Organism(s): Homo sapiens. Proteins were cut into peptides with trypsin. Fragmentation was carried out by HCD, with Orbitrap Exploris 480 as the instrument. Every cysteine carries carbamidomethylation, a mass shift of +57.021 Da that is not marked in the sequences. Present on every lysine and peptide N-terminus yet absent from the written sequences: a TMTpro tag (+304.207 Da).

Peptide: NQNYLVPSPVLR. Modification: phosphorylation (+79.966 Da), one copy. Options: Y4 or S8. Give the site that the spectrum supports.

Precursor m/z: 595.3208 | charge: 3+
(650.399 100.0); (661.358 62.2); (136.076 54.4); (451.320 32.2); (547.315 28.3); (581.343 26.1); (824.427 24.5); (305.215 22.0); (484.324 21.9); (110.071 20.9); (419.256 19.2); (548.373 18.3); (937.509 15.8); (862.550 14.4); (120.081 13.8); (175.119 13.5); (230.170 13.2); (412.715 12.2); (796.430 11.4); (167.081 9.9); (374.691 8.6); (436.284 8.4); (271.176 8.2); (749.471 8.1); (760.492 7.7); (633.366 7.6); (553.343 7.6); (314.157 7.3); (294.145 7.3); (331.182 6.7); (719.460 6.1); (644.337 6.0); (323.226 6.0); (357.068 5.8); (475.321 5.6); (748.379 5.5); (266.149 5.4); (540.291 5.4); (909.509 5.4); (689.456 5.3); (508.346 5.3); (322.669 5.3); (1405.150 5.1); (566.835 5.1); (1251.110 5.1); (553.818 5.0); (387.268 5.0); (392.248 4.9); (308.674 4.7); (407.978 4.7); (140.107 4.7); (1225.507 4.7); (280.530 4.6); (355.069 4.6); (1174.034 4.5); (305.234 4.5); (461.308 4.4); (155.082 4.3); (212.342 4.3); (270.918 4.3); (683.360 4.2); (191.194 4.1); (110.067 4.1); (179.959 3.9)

Compatible with y6++ at 374.691, b4 at 824.427 and b5 at 937.509: S8. Not compatible: Y4. Answer: S8 (NQNYLVPS[Phospho]PVLR).

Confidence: 99%
Fragment assignments:
650.399,y6-H3PO4
661.358,b3
136.076,imm(Y)
547.315,b2
824.427,b4
305.215,whole tag
484.324,y4
419.256,b1
937.509,b5
862.550,y8-H3PO4
175.119,y1
796.430,a4
374.691,y6++
271.176,y2-NH3
749.471,y7-H3PO4
633.366,a3
553.343,y5-H3PO4
644.337,b3-NH3
748.379,y6
909.509,a5
387.268,y3
683.360,y11++